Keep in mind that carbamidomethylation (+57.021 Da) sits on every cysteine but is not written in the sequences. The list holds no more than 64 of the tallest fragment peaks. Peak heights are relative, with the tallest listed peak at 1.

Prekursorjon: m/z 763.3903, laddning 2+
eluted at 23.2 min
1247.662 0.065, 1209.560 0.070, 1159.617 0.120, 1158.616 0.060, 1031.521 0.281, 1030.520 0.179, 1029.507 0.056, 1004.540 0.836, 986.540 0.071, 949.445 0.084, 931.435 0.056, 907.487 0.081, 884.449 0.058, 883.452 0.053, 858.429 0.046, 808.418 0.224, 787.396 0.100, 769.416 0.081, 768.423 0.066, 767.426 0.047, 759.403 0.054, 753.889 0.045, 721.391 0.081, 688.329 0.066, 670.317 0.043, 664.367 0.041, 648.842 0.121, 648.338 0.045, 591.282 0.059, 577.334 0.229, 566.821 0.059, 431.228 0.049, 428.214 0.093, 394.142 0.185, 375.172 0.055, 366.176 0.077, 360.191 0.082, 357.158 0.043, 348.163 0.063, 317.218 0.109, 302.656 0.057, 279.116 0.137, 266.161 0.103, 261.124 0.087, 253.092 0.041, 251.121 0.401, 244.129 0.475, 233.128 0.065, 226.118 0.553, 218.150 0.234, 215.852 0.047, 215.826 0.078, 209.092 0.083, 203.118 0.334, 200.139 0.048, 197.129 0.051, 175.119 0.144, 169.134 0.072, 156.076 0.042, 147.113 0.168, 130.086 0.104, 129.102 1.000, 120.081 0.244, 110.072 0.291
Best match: FMDKPVSGSPYVAK
Reliability: 0.99
Close rivals: none
Formula: C70H108N16O20S; Monoisotopic mass: 1524.7647 Da; Matched intensity: 63%; From protein: Filamin (EmuJ_000859700, A0A068YFL8); Position in protein: 1550-1563; Observed mass: 1524.766 Da; Order not fixed by the main ion series: F1-M2, P10-Y11
Interpreted peaks:
  120.08 immonium F
  129.10 y(1)-H2O
  130.09 y(1)-NH3
  147.11 y(1)
  200.14 y(2)-H2O
  218.15 y(2)
  226.12 int VSG-H2O
  244.13 int VSG
  251.12 a(2)
  279.12 b(2)
  317.22 y(3)
  360.19 int PYV
  375.17 int MDK
  394.14 b(3)
  428.21 int PVSGS
  431.23 int PYVA
  566.82 y(11)++
  577.33 y(5)
  664.37 y(6)
  721.39 y(7)
  808.42 y(8)
  907.49 y(9)
  931.44 b(9)-H2O
  949.45 b(9)
  1004.54 y(10)
  1209.56 b(11)
  1247.66 y(12)

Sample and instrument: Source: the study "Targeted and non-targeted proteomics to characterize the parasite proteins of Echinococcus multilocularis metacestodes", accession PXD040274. Taxonomy: Echinococcus multilocularis. Sample conditions: material: metacestode vesicle tissue; method: nanoLC C18, Q Exactive, data-dependent label-free. The digesting enzyme was trypsin. The data were collected using HCD fragmentation.